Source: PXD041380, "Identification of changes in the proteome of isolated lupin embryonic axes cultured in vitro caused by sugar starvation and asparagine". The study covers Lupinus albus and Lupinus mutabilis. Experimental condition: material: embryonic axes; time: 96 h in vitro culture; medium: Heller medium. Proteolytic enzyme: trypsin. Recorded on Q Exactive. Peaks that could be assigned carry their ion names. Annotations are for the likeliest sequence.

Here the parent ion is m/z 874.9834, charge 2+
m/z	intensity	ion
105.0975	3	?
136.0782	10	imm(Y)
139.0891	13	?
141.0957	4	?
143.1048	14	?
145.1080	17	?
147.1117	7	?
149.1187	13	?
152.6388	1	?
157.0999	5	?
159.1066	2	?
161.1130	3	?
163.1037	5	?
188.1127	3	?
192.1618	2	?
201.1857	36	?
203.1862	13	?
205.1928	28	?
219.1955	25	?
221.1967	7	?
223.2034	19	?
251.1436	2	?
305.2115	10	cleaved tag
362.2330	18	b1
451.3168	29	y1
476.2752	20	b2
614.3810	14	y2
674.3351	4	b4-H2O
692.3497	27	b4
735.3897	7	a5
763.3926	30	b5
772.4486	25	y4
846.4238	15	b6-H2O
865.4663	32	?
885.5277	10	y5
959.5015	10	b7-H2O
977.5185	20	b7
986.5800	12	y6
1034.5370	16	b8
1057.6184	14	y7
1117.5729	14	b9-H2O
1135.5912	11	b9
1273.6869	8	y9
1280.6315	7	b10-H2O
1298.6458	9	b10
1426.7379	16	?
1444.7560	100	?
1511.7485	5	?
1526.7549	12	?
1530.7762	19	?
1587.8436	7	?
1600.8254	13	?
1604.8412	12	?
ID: (itraq8)-GNSEATLGTYK(itraq8) [confident, 99%]
Mods: an iTRAQ 8-plex tag on the N-terminus and an iTRAQ 8-plex tag on K11
Mass error: -2.5 ppm
Matched intensity: 44%
Bond coverage: 9 of 10
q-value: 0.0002